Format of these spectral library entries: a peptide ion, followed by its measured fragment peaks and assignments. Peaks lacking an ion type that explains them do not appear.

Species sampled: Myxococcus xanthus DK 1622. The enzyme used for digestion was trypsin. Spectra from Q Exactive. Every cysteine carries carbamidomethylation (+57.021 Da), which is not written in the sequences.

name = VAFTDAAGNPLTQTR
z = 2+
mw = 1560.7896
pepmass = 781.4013
120.081 [75] F immonium
143.118 [15] a_2
171.113 [33] b_2
175.119 [17] y_1
191.118 [5] internal AF-28
217.082 [6] internal TD
219.113 [8] internal AF
221.129 [9] internal FT-28
231.113 [6] internal FT-18
249.123 [11] internal FT
258.109 [5] internal DAA
276.167 [13] y_2
288.117 [9] internal TDA
302.150 [4] internal AFT-18
318.181 [12] b_3
320.159 [7] internal AFT
346.139 [9] internal FTD-18
359.154 [8] internal TDAA
364.150 [14] internal FTD
404.225 [11] y_3
419.229 [7] b_4
435.186 [10] internal AFTD
505.272 [18] y_4
516.247 [5] b_5-18
534.256 [5] b_5
587.281 [5] b_6-18
605.296 [5] b_6
676.331 [4] b_7
687.348 [4] y_13-18^2
698.382 [5] y_6-17
715.410 [100] y_6
829.456 [18] y_7
847.402 [4] b_9
886.474 [94] y_8
957.511 [66] y_9
1028.551 [40] y_10
1143.576 [45] y_11
1244.623 [34] y_12
1391.694 [10] y_13
END
Est. probability: 0.99

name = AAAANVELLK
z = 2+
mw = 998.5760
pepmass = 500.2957
72.082 [18] V immonium
84.081 [12] K-17 immonium
86.097 [23] L/I immonium
87.056 [5] N immonium
115.087 [90] a_2
129.102 [22] y_1-18
130.086 [7] y_1-17
143.082 [100] b_2
147.113 [16] y_1
158.093 [4] internal AN-28
186.088 [8] internal AN
201.124 [19] internal VE-28
214.119 [32] b_3
229.119 [5] internal VE
257.125 [6] internal AAN
260.196 [7] y_2
343.161 [7] internal NVE
373.282 [10] y_3
414.198 [4] internal ANVE
456.242 [6] internal NVEL
502.324 [11] y_4
601.391 [10] y_5
715.435 [20] y_6
786.473 [23] y_7
857.509 [26] y_8
END
Est. probability: 0.99

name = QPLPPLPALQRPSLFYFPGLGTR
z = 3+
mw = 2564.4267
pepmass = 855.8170
183.149 [11] internal PL-28
185.092 [2] internal PS
208.108 [48] b_2-18
209.092 [7] b_2-17
211.144 [6] internal PL
226.118 [10] b_2
276.170 [5] y_2
298.176 [2] internal PSL
308.196 [10] internal PLP
321.192 [12] b_3-18
322.175 [21] b_3-17
339.203 [33] b_3
419.229 [20] b_4-17
600.346 [7] y_6
743.083 [59] y_20^3
747.415 [6] y_7
819.944 [2] y_14^2
849.812 [76] precursor-18^3
876.482 [2] y_15^2
876.987 [4] y_15^2 13C
910.484 [5] y_8
912.001 [4] y_16^2
960.527 [99] y_17^2
1017.076 [9] y_18^2
1057.558 [4] y_9
1065.600 [48] y_19^2
1114.123 [100] y_20^2
1170.663 [37] y_21^2
1354.725 [8] y_12
END
Est. probability: 0.99